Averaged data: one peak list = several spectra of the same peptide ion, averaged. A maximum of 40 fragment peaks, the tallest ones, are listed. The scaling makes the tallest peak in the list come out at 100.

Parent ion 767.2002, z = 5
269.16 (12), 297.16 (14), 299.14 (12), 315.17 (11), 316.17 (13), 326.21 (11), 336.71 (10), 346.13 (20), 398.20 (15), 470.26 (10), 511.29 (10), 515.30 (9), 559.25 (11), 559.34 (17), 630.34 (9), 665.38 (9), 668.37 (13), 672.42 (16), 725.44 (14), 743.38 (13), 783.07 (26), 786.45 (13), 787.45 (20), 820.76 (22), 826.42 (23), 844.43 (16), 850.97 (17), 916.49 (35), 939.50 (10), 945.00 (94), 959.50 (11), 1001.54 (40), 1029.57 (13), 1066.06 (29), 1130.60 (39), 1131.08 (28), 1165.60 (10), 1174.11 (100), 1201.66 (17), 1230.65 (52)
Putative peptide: AMLQDIATLTGGTVISEEIGMELEKATLEDLGQAKR
How sure: high, 99%
Other candidates: none
Mods: none; Formula: C163H279N43O58S2; Calculated mass: 3830.9646 Da; Bonds covered: 18 of 35; Protein match: Chaperonin GroEL (groEL, P0A6F5); Taxon: Escherichia coli; Order taken from the database: A1-L3, Q4-D5, I6-A7, L9-V14, S16-E17, G20-M21, L23-E24, A26-T27, G32-R36
Peak assignments:
1174.11	y21²⁺
945.00	y17²⁺
1230.65	y22²⁺
1001.54	y18²⁺
916.49	y8
1066.06	y19²⁺
783.07	y21³⁺
826.42	b8-H2O
820.76	y22³⁺
346.13	internal SEE
787.45	y7
559.34	y5
1201.66	y11
850.97	y15²⁺
844.43	b8
672.42	y6
743.38	b7
786.45	y14²⁺
316.17	b3
1029.57	y9
315.17	internal GGTV
559.25	b5
939.50	b9-H2O
336.71	y6²⁺
470.26	internal LQDI
1165.60	y21-NH3²⁺
665.38	y12²⁺
515.30	y9²⁺
630.34	y17³⁺

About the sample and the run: Sample origin: Escherichia coli. Fragmentation by HCD.